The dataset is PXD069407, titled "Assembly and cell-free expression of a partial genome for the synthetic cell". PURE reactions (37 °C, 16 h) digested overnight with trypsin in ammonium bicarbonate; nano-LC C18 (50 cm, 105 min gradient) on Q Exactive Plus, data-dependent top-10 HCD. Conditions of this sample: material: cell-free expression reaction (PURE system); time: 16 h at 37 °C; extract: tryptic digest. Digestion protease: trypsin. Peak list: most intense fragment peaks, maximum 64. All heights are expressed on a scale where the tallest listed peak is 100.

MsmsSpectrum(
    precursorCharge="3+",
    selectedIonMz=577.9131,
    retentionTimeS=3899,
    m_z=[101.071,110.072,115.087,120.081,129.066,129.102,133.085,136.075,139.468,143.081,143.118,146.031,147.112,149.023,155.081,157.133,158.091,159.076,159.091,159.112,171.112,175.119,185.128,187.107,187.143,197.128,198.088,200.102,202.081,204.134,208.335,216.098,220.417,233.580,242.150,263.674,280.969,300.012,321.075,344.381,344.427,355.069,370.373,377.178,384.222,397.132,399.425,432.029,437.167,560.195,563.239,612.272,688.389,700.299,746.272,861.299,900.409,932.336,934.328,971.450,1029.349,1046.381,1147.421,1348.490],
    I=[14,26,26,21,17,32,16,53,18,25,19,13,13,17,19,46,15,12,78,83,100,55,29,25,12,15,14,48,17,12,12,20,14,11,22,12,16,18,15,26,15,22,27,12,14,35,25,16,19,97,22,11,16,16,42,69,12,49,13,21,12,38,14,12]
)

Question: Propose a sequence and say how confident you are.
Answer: IGAAASNTNADWYC[+119.0041]R [90%]

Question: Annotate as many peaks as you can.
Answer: {"internal GA-CO": 101.071, "internal AA-CO": 115.087, "internal GA": 129.066, "Imm-Y": 136.075, "internal AA": 143.081, "a(2)": 143.118, "y(1)-NH3": 158.091, "internal AS": 159.076, "Imm-W": 159.091, "b(2)": 171.112, "y(1)": 175.119, "internal NT-H2O": 198.088, "internal GAA": 200.102, "internal SN": 202.081, "internal NT": 216.098, "b(3)": 242.150, "b(5)": 384.222, "y(2)": 397.132, "y(3)": 560.195, "y(4)": 746.272, "y(5)": 861.299, "y(6)": 932.336, "y(7)-NH3": 1029.349, "y(7)": 1046.381, "y(8)": 1147.421, "y(10)": 1348.490}

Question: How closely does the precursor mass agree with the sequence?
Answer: Referenced to the computed m/z of 577.9120, the error is +2.0 ppm.

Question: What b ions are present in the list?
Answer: b2, b3 and b5.